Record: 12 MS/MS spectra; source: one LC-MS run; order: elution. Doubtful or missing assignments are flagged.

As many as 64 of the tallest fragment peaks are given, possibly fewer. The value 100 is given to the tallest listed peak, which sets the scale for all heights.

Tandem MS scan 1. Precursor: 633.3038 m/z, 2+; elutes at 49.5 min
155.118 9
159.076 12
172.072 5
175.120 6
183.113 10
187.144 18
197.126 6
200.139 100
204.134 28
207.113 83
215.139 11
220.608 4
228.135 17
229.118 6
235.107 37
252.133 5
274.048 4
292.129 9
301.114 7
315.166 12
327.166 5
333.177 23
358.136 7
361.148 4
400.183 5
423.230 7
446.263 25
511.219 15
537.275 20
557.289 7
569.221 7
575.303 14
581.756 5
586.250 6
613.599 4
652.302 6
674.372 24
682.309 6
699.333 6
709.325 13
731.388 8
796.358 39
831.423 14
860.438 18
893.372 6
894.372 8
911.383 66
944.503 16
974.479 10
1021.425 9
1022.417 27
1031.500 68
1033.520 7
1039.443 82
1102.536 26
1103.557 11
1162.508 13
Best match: YAGNE[Carbamidomethyl]VEIEGK (0.75); else something else (0.25)
Fragment matches: 207.11: a2, 1031.50: y9, 235.11: b2, 204.13: y2, 1102.54: y10, 446.26: y4, 674.37: y6, 333.18: y3, 860.44: y7, 575.30: y5, 315.17: y3-H2O, 974.48: y8, 292.13: b3, 358.14: internal GNE[Carbamidomethyl], 557.29: y5-H2O, 400.18: internal NE[Carbamidomethyl]V

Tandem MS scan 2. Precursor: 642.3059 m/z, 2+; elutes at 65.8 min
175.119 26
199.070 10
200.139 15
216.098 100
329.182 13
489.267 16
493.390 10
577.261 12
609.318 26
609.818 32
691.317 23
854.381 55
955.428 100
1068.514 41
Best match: unassigned

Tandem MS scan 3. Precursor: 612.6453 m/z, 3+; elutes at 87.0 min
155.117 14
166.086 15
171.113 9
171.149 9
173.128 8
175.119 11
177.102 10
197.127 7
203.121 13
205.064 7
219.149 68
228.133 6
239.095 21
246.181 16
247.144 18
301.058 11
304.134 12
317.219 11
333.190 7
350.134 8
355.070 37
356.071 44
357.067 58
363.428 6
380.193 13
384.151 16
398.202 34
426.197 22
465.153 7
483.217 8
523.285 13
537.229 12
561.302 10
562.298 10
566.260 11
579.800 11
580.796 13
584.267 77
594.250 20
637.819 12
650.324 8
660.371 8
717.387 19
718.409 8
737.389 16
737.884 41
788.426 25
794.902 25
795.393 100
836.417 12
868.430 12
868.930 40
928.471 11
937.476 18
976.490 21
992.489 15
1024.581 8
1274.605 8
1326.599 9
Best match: VFDSLNDNRN[Deamidated]IETAVK (0.60); else VFDSLNDN[Deamidated]RNIETAVK (0.35)
Too few site-determining ions to place the modification firmly.
Fragment matches (best match): 795.39: y14^2, 219.15: a2, 737.88: y13^2, 868.93: y15^2, 247.14: b2, 246.18: y2, 580.80: y10^2, 523.29: y9^2, 637.82: y11^2, 836.42: b15-H2O^2, 317.22: y3, 562.30: b5, 350.13: internal FDS

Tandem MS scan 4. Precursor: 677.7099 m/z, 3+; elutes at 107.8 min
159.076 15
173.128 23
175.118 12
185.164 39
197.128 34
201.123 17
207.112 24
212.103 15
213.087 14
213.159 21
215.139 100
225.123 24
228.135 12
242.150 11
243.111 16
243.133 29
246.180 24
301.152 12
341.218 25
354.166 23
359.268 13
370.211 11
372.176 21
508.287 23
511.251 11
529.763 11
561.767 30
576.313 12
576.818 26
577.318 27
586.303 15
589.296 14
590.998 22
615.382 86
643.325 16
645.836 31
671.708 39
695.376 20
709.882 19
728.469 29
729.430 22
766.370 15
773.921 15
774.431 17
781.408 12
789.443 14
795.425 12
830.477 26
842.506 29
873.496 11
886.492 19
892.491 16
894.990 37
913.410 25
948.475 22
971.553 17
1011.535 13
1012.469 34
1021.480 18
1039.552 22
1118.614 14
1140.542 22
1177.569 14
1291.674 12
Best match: EIELKD[Carbamidomethyl]KFENIGAQLVK (0.55); else EIELKDK[Carbamidomethyl]FENIGAQLVK (0.15); else something else (0.30)
Too few site-determining ions to place the modification firmly.
Fragment matches (best match): 215.14: a2, 615.38: y6, 671.71: prec-H2O^3, 185.16: internal LV-CO, 894.99: y15^2, 243.13: b2, 728.47: y7, 842.51: y8, 830.48: y14^2, 341.22: internal QLV, 246.18: y2, 225.12: b2-H2O, 354.17: b3-H2O, 213.16: internal LV, 372.18: b3, 709.88: y12^2, 886.49: y15-NH3^2, 971.55: y9, 643.33: b10-H2O^2, 773.92: y13^2, 586.30: b9-H2O^2, 1118.61: y10, 359.27: y3, 301.15: internal KD[Carbamidomethyl], 228.14: internal NI, 576.31: internal KD[Carbamidomethyl]KF, 242.15: internal QL

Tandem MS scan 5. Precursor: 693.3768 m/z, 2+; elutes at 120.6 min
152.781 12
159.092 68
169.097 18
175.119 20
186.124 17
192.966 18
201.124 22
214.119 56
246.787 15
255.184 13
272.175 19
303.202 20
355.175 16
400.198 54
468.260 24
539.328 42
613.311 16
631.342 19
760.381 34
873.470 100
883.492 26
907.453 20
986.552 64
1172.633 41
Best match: VNWIIENVN[Deamidated]GVK (0.85); else VNWIIEN[Deamidated]VNGVK (0.10)
Too few site-determining ions to place the modification firmly.
Fragment matches (best match): 873.47: y8, 159.09: Imm-W, 986.55: y9, 214.12: b2, 400.20: b3, 1172.63: y10, 760.38: y7, 303.20: y3, 631.34: y6, 186.12: a2

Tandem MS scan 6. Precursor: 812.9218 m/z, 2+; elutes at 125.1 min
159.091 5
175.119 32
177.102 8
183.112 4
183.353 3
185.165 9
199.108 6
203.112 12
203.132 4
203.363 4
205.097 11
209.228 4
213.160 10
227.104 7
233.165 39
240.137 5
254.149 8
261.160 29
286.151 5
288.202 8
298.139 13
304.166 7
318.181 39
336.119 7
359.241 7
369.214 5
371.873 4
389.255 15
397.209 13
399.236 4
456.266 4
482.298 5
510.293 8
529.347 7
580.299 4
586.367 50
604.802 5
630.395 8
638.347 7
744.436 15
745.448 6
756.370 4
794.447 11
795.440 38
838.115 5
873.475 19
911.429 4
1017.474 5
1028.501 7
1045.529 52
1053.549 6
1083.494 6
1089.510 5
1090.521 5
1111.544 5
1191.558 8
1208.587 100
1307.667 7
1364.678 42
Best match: LFGVYD[Carbamidomethyl]ENTGLALR (0.75); else something else (0.25)
Fragment matches: 1208.59: y10, 1045.53: y9, 1364.68: y12, 233.17: a2, 318.18: b3, 175.12: y1, 261.16: b2, 873.48: y8, 744.44: y7, 205.10: internal FG, 1191.56: y10-NH3, 630.40: y6, 288.20: y2, 177.10: internal FG-CO, 1307.67: y11, 359.24: y3, 1028.50: y9-NH3, 304.17: internal FGV, 336.12: internal YD[Carbamidomethyl], 529.35: y5, 604.80: y10^2, 399.24: b4-H2O, 756.37: y13^2

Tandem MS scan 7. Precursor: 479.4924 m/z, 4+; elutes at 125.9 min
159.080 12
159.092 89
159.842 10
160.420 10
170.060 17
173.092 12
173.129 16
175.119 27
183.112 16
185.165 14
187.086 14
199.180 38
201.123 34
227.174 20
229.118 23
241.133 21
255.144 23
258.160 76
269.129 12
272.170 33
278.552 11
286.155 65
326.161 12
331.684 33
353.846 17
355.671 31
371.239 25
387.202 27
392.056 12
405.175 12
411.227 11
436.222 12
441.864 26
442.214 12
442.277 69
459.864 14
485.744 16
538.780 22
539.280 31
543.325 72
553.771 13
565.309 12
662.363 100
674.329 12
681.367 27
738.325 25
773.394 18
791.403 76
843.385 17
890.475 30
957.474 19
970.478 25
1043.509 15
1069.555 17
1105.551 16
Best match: M[Oxidation]KEFWVWVEPFDRK picked at isotope +2 (0.98)
Fragment matches: 662.36: y5, 159.09: Imm-W, 791.40: y6, 331.68: y5^2, 539.28: y8^2 iso1, 890.48: y7, 387.20: y6-H2O^2, 738.33: b5, 538.78: y8^2, 773.39: y6-H2O, 405.18: b3, 565.31: y4, 674.33: b5-CH4SO

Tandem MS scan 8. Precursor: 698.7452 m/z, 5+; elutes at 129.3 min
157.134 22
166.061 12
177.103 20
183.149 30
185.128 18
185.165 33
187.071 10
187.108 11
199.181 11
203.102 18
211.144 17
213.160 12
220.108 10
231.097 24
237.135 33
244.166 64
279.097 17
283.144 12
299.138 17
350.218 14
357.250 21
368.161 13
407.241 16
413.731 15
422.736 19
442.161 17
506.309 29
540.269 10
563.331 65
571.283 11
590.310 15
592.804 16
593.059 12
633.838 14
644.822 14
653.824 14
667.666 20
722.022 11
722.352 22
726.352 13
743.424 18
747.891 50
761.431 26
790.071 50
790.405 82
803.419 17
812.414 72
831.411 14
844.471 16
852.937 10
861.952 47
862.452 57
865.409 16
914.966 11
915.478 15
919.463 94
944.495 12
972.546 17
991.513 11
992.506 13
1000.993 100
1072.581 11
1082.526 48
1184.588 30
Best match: VHLGVGPTTEEGFYYDVEVEGHKITEEDLPK picked at isotope +2 (0.99)
Fragment matches: 1000.99: y17^2, 919.46: y16^2, 812.41: y14^2, 563.33: b6, 244.17: y2, 862.45: y15^2 iso1, 747.89: y13^2, 1082.53: y18^2, 861.95: y15^2, 237.14: b2, 183.15: internal LP-CO, 506.31: b5, 761.43: b8, 231.10: internal TE, 722.35: y18^3 iso1, 357.25: y3, 667.67: y17^3, 422.74: b9-H2O^2, 743.42: b8-H2O, 203.10: internal TT, 211.14: internal LP, 442.16: internal YYD, 279.10: internal YD, 844.47: b9-H2O, 407.24: b4, 831.41: y7, 350.22: b3, 653.82: b13-H2O^2, 633.84: y11^2, 368.16: internal GFY, 944.50: y8, 722.02: y18^3, 1072.58: y9, 991.51: b10, 187.07: internal EG, 852.94: y15-H2O^2

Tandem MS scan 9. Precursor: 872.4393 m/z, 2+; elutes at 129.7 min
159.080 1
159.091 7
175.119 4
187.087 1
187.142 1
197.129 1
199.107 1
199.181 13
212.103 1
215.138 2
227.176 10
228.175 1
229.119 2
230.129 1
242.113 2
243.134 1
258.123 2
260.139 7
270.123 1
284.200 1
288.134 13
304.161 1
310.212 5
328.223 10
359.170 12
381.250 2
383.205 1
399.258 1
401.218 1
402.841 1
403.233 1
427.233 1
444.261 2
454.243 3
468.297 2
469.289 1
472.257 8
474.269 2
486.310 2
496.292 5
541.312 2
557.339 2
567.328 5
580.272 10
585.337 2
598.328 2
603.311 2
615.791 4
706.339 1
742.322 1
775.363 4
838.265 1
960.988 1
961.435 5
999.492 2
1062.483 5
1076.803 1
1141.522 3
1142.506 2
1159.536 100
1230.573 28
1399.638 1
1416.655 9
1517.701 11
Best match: LITWAPTWD[Carbamidomethyl]EAVER (0.70); else something else (0.30)
Fragment matches: 1159.54: y9, 1230.57: y10, 288.13: internal TW, 199.18: a2, 359.17: internal TWA, 1517.70: y12, 227.18: b2, 580.27: y9^2, 328.22: b3, 1416.66: y11, 472.26: internal ITWA, 159.09: Imm-W, 260.14: internal TW-CO, 1062.48: y8, 961.44: y7, 567.33: b5-H2O, 310.21: b3-H2O, 496.29: b4-H2O, 775.36: y6, 175.12: y1, 615.79: y10^2, 1141.52: y9-H2O, 258.12: internal WA, 474.27: y4, 585.34: b5, 215.14: internal IT, 603.31: y5, 229.12: internal VE, 1142.51: y9-NH3, 304.16: y2, 1399.64: y11-NH3, 199.11: internal PT, 270.12: internal TW-H2O, 401.22: internal ITW, 197.13: internal IT-H2O, 403.23: y3, 383.21: internal ITW-H2O, 187.14: internal IT-CO, 230.13: internal WA-CO

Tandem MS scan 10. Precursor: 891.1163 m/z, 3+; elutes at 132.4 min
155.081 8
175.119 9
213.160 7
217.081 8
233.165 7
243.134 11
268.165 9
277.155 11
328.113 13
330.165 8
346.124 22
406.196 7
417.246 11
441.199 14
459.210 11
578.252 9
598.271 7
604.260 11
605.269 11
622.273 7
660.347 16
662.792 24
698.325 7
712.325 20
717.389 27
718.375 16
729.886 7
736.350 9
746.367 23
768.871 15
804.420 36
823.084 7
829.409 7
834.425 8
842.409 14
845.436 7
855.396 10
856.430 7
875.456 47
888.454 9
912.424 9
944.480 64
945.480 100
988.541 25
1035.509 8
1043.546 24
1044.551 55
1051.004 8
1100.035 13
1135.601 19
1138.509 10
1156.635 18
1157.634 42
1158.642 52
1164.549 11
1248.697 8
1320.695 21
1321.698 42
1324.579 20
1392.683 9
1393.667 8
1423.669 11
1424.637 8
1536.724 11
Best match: GLVEHFGDPE[Carbamidomethyl]GEVLFIASGTAAAQAK (0.10); else GLVEHFGD[Carbamidomethyl]PEGEVLFIASGTAAAQAK (0.10); else GLVEH[Carbamidomethyl]FGDPEGEVLFIASGTAAAQAK (0.10); else GLVE[Carbamidomethyl]HFGDPEGEVLFIASGTAAAQAK (0.05); else something else (0.65)
Too few site-determining ions to place the modification firmly.
Fragment matches (best match): 875.46: y10, 804.42: y9, 717.39: y8, 988.54: y11, 662.79: b12^2, 1324.58: b12, 712.33: b13^2, 1135.60: y12, 768.87: b14^2, 842.41: b15^2, 1536.72: b14, 417.25: y4, 1138.51: b10, 855.40: b8, 1248.70: y13, 598.27: b11^2

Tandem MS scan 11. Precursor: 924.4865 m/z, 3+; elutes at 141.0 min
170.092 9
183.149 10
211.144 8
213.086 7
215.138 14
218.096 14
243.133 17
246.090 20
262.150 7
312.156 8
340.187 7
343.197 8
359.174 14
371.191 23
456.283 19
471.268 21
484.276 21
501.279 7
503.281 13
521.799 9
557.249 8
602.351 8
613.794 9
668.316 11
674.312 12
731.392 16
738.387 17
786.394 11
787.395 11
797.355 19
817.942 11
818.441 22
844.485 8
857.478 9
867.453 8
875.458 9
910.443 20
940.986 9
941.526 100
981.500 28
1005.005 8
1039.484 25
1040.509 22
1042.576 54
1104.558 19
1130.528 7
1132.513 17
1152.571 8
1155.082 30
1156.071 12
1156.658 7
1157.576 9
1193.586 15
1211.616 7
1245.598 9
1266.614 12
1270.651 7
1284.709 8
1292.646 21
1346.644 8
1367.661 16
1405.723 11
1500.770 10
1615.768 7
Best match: IEAGLPLYGNELSEEITPIEVNLEK picked at isotope +1 (0.99)
Fragment matches: 941.53: y8, 1042.58: y9, 371.19: b4, 484.28: b5, 471.27: y8^2, 456.28: a5, 243.13: b2, 731.39: y6, 215.14: a2, 503.28: y4, 674.31: internal PLYGNE, 1500.77: y13, 1157.58: b11, 857.48: b8, 521.80: y9^2, 602.35: y5, 343.20: a4, 1284.71: y11, 844.49: y7, 340.19: internal PIE, 1270.65: b12, 1615.77: b15

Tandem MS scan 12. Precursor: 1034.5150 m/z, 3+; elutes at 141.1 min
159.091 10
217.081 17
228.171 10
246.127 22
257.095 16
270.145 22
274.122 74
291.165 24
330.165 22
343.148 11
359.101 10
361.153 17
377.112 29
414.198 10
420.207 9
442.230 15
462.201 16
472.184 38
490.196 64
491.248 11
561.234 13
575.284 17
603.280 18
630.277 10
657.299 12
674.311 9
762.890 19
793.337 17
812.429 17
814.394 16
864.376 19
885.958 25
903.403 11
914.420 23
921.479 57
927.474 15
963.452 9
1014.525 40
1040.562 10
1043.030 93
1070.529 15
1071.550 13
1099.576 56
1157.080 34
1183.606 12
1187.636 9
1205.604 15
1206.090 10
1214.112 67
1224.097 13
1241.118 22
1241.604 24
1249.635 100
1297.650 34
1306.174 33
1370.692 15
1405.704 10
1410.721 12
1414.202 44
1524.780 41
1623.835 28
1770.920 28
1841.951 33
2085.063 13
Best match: LC[Carbamidomethyl]SEIANDLGWAFVNINIRPYYAEGSK picked at isotope +1 (0.99)
Fragment matches: 1249.64: y22^2, 1043.03: y18^2, 274.12: b2, 1214.11: y21^2, 490.20: b4, 921.48: y16^2, 1099.58: y19^2, 1414.20: y25^2, 1524.78: y13, 1014.53: y17^2, 472.18: b4-H2O, 1157.08: y20^2, 1297.65: y11, 1841.95: y16, 1306.17: y23^2, 377.11: internal C[Carbamidomethyl]SE, 1770.92: y15, 1623.84: y14, 885.96: y15^2, 291.17: y3, 914.42: y8, 330.17: internal SEI, 246.13: y5^2, 1241.12: y22-NH3^2, 762.89: y13^2, 603.28: b5, 217.08: internal SE, 812.43: y14^2, 361.15: b3, 575.28: a5, 462.20: a4, 1370.69: y24^2, 1070.53: y9, 1205.60: y21-NH3^2, 1224.10: b21^2, 2085.06: y18, 1410.72: y12, 1183.61: y10, 343.15: b3-H2O, 903.40: b8, 491.25: y5, 359.10: internal C[Carbamidomethyl]SE-H2O, 414.20: internal IAND, 1405.70: b24^2, 159.09: Imm-W, 420.21: y4, 674.31: b6

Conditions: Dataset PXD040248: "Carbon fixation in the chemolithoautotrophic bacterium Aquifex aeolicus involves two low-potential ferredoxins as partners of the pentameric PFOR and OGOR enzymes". Species sampled: Aquifex aeolicus. Shotgun proteomic profiling of the chemolithoautotrophic hyperthermophile Aquifex aeolicus grown on hydrogen, thiosulfate and CO2, to check which carbon fixation enzymes (reverse TCA cycle, putative Wood-Ljungdahl-like pathway) are produced. These two runs are duplicate total-protein extracts prepared with the S-Trap method; there is no experimental contrast. Recorded for this sample: strain: VF5; material: cells; medium: SME mineral medium with H2/CO2 and thiosulfate; time: late exponential phase; extract: soluble fraction. The protein sample was treated with trypsin for digestion. Acquisition details: instrument Q Exactive, fragmentation HCD.